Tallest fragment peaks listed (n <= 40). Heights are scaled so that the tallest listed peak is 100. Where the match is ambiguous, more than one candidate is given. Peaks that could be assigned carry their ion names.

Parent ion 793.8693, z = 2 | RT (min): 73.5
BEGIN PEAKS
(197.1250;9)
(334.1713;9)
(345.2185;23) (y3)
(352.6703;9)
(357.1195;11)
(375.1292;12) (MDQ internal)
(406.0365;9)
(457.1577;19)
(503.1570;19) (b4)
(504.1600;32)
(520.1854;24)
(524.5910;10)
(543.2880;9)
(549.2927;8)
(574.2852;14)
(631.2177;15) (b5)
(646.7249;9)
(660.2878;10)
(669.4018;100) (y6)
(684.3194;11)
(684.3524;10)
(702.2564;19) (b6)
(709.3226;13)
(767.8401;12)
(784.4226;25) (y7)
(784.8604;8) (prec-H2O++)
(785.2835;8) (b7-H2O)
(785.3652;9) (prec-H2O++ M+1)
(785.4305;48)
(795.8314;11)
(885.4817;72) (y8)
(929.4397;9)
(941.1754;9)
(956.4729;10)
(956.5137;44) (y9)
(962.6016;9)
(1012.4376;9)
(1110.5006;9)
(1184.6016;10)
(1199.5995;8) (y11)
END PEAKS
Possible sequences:
  C(+39.99)LMDQATDPNILGR | 70%
  another sequence or form | 30%

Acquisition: The specimen is from Homo sapiens. The sample: material: esophagogastric junction tissue. Digestion was done with trypsin. Data were collected on autoflex.